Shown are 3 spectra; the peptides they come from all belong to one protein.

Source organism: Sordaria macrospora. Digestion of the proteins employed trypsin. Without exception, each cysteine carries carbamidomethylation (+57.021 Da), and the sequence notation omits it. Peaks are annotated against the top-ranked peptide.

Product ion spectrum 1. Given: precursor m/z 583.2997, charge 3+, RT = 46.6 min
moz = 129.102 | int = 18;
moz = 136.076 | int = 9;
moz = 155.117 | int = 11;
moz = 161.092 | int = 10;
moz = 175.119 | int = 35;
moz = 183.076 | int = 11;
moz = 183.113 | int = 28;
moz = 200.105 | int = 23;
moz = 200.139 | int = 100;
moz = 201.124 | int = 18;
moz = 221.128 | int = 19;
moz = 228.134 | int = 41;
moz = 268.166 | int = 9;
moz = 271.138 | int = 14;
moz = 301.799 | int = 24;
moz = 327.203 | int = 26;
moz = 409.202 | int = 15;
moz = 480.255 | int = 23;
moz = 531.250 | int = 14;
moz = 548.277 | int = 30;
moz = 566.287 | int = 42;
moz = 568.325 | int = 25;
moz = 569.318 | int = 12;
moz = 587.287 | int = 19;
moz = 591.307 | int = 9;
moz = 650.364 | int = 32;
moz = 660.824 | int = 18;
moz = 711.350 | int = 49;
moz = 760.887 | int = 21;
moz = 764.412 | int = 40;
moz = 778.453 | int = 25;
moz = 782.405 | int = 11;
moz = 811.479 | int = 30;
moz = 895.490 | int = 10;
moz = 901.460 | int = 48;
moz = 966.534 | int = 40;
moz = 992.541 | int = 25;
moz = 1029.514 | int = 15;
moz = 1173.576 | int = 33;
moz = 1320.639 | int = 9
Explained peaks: 175.119 y1 +R | 480.255 y4 +SAF | 650.364 y6 +GI | 764.412 y7 +N | 901.460 y8 +H | 1029.514 y9 +Q | 1173.576 y11 +GS | 587.287 y11^2+ | 1320.639 y12 +F | 660.824 y12^2+ | 711.350 y13^2+ +T | 760.887 y14^2+ +V | 228.134 b2 +NL | 327.203 b3 +V | 200.139 a2 | 183.113 VT-H2O internal | 201.124 VT internal
Peptide candidates:
* NLVTFGSQHNGISAFR, probability 0.99

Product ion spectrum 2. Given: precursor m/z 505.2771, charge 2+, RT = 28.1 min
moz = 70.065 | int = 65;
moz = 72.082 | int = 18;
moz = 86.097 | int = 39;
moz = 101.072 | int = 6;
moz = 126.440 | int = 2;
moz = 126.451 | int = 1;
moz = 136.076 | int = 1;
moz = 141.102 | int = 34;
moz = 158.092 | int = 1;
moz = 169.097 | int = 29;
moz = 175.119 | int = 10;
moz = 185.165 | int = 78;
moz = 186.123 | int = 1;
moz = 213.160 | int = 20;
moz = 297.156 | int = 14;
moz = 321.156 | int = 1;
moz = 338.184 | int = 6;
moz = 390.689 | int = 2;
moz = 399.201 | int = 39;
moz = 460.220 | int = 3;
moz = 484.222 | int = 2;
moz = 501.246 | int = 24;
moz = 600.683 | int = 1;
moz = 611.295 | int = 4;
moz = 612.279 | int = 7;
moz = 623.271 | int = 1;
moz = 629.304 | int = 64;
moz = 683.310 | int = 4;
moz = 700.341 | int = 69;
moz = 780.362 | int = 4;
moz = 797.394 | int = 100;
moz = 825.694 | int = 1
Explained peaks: 175.119 y1 +R | 338.184 y2 +Y | 501.246 y3 +Y | 629.304 y4 +Q | 700.341 y5 +A | 797.394 y6 +P | 399.201 y6^2+ | 213.160 b2 +LV | 158.092 y1-NH3 | 321.156 y2-NH3 | 484.222 y3-NH3 | 611.295 y4-H2O | 612.279 y4-NH3 | 683.310 y5-NH3 | 780.362 y6-NH3 | 390.689 y6-NH3^2+ | 185.165 a2 | 141.102 PA-CO internal | 169.097 PA internal | 297.156 PAQ internal | 460.220 PAQY internal | 70.065 immonium P | 72.082 immonium V | 86.097 immonium L/I | 101.072 immonium Q | 136.076 immonium Y
Peptide candidates:
* LVPAQYYR, probability 0.99

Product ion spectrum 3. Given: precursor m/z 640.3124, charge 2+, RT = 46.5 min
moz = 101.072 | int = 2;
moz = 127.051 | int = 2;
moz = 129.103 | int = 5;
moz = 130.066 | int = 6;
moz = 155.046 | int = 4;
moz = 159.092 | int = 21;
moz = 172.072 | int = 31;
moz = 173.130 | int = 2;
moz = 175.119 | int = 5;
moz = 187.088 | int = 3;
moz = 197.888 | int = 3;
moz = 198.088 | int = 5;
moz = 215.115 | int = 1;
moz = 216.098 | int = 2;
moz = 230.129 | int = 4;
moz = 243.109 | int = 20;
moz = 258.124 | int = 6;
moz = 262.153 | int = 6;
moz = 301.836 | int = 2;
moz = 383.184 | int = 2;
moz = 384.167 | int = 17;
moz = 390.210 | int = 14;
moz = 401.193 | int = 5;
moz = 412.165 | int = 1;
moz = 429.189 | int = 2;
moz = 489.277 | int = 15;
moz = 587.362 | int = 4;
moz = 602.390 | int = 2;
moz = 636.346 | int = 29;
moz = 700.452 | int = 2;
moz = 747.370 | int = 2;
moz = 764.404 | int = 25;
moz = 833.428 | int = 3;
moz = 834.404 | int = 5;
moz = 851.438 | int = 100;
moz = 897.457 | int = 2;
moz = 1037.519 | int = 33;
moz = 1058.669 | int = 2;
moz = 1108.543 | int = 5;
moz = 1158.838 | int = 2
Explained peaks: 175.119 y1 +R | 262.153 y2 +S | 390.210 y3 +Q | 489.277 y4 +V | 636.346 y5 +F | 764.404 y6 +Q | 851.438 y7 +S | 1037.519 y8 +W | 172.072 b2 +GN | 243.109 b3 +A | 429.189 b4 +W | 833.428 y7-H2O | 834.404 y7-NH3 | 155.046 b2-NH3 | 412.165 b4-NH3 | 215.115 a3 | 401.193 a4 | 198.088 SQ-H2O internal | 216.098 SQ internal | 230.129 AW-CO internal | 258.124 AW internal | 101.072 immonium Q | 159.092 immonium W
Peptide candidates:
* GNAWSQFVQSR, probability 0.99

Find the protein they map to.
Palmitoyl-protein thioesterase 1 (SMACR_06304, A0A8S8ZCV6).

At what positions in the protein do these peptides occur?
NLVTFGSQHNGISAFR (143-158), GNAWSQFVQSR (176-186), LVPAQYYR (187-194).

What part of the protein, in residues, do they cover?
Coverage by residue: 35 of 329 (11%).